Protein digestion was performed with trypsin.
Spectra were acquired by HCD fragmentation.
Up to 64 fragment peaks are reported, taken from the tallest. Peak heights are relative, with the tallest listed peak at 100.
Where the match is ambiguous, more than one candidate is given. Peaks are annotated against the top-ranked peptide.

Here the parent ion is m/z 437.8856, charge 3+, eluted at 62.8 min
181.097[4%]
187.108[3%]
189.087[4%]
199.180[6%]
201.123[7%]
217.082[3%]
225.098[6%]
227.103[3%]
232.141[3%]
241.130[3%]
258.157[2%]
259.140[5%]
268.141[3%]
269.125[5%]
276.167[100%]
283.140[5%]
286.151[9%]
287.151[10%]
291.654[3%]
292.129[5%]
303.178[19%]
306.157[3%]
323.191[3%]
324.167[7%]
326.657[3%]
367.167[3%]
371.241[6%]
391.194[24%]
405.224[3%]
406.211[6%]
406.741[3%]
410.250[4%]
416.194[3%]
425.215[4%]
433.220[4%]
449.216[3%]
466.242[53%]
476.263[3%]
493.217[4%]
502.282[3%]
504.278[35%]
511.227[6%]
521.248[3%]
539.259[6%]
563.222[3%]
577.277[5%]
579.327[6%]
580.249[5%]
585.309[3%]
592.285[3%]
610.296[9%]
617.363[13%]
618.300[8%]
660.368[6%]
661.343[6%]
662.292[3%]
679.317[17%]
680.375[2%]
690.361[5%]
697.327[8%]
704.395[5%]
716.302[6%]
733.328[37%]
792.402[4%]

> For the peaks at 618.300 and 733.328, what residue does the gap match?
The separation is 115.028, consistent with aspartate (D) at residue mass 115.027.

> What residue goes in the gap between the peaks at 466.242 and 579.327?
Gap of 113.085 observed, consistent with residue mass 113.084 for leucine or isoleucine (L/I).

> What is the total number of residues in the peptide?
Length: 10 residues.

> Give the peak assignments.
466.242: y3
733.328: b6
303.178: y2
287.151: b2-17
286.151: y2-17
618.300: b5
716.302: b6-17
579.327: y4
433.220: b3
449.216: y3-17
405.224: a3
367.167: b6^2
416.194: b3-17

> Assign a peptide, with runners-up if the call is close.
FREANDLYQR (99%)
Likely interfering peptide: VSHTNASILDTR/3 at m/z 438.57, with b2 187.108, y2 276.167, b3 324.167, y3 391.194, b4 425.215, y4 504.278, b5 539.259, b6 610.296, y5 617.363, b7 697.327, y6 704.395